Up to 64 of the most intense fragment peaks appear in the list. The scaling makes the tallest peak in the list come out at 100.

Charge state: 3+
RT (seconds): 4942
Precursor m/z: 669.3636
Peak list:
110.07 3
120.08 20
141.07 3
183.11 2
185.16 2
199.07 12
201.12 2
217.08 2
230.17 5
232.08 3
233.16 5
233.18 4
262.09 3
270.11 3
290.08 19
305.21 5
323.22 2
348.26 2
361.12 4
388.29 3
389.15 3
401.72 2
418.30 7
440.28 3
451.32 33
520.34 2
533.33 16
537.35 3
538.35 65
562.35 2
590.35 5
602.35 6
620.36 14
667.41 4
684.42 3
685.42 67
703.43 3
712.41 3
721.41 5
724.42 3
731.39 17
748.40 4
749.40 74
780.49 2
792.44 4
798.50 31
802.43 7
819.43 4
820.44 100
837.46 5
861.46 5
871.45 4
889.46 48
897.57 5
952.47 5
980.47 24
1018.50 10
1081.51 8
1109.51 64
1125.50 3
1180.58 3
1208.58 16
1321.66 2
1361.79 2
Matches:
1. [+304.2071]-LDSEAC[+57.0215]EVLFSK[+304.2071]: 0.99
Modifications: a TMTpro tag on the N-terminus, carbamidomethylation on C6 and a TMTpro tag on K12
Monoisotopic mass: 2005.0687 Da
Error: +0.1 ppm
Share of listed intensity explained: 82%
Backbone bonds with an ion: 11 of 11
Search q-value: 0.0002
Observed mass: 2005.069 Da
Stretches of unproven order: none
What each peak is:
| m/z | ion |
|---|---|
| 120.08 | immonium F |
| 199.07 | internal SE-H2O |
| 217.08 | internal SE |
| 232.08 | internal AC[+57.0215] |
| 262.09 | internal C[+57.0215]E-CO |
| 290.08 | internal C[+57.0215]E |
| 305.21 | whole tag |
| 361.12 | internal EAC[+57.0215] |
| 389.15 | internal C[+57.0215]EV |
| 418.30 | b1 |
| 440.28 | y5-H2O(2+) |
| 451.32 | y1 |
| 520.34 | y2-H2O |
| 533.33 | b2 |
| 538.35 | y2 |
| 602.35 | b3-H2O |
| 620.36 | b3 |
| 667.41 | y3-H2O |
| 685.42 | y3 |
| 721.41 | a4 |
| 731.39 | b4-H2O |
| 749.40 | b4 |
| 780.49 | y4-H2O |
| 792.44 | a5 |
| 798.50 | y4 |
| 802.43 | b5-H2O |
| 820.44 | b5 |
| 897.57 | y5 |
| 952.47 | a6 |
| 980.47 | b6 |
| 1081.51 | a7 |
| 1109.51 | b7 |
| 1180.58 | a8 |
| 1208.58 | b8 |
| 1321.66 | b9 |

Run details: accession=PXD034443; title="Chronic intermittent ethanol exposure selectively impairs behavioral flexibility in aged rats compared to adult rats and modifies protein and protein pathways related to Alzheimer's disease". Taxon: Rattus norvegicus. Cleavage enzyme: trypsin. The spectra were recorded on Q Exactive HF.